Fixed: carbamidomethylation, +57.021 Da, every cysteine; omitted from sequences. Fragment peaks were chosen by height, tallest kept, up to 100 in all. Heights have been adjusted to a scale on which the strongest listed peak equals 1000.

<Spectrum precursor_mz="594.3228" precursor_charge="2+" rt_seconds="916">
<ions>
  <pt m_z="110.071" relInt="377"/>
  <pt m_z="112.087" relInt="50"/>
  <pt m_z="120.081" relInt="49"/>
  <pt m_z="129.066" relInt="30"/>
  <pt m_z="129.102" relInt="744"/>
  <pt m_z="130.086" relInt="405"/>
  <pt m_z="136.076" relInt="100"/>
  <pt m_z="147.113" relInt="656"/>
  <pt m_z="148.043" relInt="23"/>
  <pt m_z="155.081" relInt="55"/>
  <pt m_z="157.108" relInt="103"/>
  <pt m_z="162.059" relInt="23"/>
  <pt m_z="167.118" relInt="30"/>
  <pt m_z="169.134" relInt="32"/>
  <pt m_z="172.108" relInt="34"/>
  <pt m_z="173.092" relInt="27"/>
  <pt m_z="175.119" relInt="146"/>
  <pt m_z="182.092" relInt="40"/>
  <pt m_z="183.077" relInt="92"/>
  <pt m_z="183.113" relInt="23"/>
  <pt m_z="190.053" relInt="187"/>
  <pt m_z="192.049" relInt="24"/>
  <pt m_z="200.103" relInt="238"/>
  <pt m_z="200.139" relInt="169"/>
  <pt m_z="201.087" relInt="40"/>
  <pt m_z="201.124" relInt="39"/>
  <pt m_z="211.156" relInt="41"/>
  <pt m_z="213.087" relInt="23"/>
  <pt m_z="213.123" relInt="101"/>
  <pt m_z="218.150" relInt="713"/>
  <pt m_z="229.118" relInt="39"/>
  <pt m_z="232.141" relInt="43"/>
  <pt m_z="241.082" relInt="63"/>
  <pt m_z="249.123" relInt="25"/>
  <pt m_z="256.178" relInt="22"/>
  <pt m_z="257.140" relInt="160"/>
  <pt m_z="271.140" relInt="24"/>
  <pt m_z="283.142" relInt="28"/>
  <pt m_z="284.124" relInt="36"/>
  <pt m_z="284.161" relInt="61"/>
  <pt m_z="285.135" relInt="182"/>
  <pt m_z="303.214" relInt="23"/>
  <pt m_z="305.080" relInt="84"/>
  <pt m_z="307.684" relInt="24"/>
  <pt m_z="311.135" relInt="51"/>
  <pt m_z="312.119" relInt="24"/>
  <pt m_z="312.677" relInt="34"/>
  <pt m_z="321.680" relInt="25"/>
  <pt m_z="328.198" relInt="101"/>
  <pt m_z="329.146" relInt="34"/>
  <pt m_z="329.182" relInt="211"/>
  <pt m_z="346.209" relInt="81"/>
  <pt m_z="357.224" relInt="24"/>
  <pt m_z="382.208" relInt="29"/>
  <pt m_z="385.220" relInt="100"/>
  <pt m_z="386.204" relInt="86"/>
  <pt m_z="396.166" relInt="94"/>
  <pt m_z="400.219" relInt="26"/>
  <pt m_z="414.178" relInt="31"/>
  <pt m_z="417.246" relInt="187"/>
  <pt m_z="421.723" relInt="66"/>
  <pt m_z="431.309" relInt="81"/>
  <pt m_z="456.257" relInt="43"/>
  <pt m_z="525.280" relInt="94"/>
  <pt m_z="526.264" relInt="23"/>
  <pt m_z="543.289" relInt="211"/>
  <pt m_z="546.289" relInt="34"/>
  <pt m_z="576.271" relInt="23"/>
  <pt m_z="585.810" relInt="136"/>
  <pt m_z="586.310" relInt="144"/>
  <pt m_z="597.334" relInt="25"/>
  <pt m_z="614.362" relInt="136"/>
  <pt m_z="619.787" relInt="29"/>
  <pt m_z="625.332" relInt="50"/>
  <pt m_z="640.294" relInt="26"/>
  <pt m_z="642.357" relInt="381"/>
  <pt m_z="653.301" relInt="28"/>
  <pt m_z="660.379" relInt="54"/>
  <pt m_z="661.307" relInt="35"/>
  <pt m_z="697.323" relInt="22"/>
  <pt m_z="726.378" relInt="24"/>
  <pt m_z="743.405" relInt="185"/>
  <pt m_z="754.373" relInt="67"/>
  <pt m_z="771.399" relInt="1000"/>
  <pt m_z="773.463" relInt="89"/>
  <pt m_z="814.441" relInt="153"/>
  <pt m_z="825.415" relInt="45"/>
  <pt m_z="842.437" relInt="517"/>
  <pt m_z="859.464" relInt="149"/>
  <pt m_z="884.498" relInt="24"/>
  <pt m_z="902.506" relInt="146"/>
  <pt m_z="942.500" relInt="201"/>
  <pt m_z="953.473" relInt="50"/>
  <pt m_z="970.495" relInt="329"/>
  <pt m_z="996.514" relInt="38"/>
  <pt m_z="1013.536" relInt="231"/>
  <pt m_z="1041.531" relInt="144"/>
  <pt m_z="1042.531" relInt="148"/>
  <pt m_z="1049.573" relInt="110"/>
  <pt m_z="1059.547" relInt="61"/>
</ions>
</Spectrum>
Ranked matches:
* RVEASVEAQAK [secure, 99%]
Modifications: none
Molecular formula: C49H86N16O18
Precursor mass error: +0.4 ppm
Intensity explained: 72%
Cleavages seen: 9 of 10
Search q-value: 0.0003
Observed mass: 1186.631 Da
Residues the ladder does not order: R1-V2
Annotation:
771.40: b7
129.10: y1-H2O
218.15: y2
147.11: y1
842.44: b8
130.09: y1-NH3
642.36: b6
970.50: b9
200.10: internal AQ
1013.54: y10-H2O
543.29: b5
329.18: y3-NH3
942.50: a9
417.25: y4
743.41: a7
200.14: y2-H2O
814.44: a8
1042.53: b10 iso1
1041.53: b10
586.31: p-NH3^2+ iso1
614.36: a6
585.81: p-NH3^2+
328.20: y3-H2O
385.22: b3
525.28: b5-H2O
183.08: internal EA-H2O
386.20: b7^2+
346.21: y3
754.37: b7-NH3
421.72: b8^2+
311.14: internal EAQ-H2O
953.47: b9-NH3
112.09: imm(R-NH3)
625.33: b6-NH3
825.42: b8-NH3
456.26: b4
201.09: internal EA
201.12: y2-NH3
229.12: internal VE
312.68: b6-H2O^2+
172.11: internal AQ-CO
329.15: internal EAQ
546.29: y5
173.09: internal EA-CO
400.22: y4-NH3
321.68: b6^2+
357.22: a3
271.14: internal AQA
526.26: b5-NH3
256.18: b2

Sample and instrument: Proteolysis was carried out with trypsin. Acquisition details: instrument Orbitrap Fusion Lumos, fragmentation HCD.